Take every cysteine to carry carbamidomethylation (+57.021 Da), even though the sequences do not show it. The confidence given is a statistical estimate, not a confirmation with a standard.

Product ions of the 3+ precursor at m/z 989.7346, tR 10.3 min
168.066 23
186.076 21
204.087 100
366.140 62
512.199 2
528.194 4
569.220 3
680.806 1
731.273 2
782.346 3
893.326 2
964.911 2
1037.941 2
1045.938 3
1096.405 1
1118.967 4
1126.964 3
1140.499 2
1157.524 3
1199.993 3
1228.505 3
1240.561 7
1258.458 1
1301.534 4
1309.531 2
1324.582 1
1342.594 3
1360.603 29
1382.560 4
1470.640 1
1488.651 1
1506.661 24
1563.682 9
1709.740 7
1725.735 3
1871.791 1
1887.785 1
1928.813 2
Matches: no reliable match

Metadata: Organism: Homo sapiens. Experimental condition: material: blood plasma IgG; clinical group: healthy control. The proteins underwent trypsin digestion. For these measurements the instrument was Orbitrap Fusion Lumos and fragmentation was done by HCD.